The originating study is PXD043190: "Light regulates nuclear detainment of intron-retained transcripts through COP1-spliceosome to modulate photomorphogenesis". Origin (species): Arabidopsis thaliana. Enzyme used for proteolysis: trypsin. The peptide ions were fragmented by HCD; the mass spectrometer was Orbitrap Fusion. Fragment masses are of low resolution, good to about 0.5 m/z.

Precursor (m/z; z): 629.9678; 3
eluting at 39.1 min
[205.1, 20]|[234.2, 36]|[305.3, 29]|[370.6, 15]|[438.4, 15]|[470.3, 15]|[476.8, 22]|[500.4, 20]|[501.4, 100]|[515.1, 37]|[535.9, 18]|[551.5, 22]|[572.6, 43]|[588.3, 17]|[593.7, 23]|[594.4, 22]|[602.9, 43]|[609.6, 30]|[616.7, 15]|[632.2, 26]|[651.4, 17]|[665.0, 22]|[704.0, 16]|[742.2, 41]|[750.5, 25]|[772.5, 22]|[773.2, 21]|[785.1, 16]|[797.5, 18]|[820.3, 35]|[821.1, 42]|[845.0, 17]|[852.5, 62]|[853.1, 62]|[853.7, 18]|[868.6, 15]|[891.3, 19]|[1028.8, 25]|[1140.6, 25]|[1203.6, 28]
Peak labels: y2 at 234.2, y3 at 305.3, b5-17 at 500.4, y5 at 501.4, y9^2 at 515.1, y10^2 at 572.6, y13^2 at 750.5, y15^2 at 852.5, y9 at 1028.8
Match: AIGM(+15.99)QVEDHQFDPVASK (very strong)
Chemical formula: C81H126N22O28S; Calculated monoisotopic mass: 1886.8833 Da; Precursor error: -0.9 ppm; Matched intensity: 34%; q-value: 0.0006; Precursor neutral mass: 1886.882 Da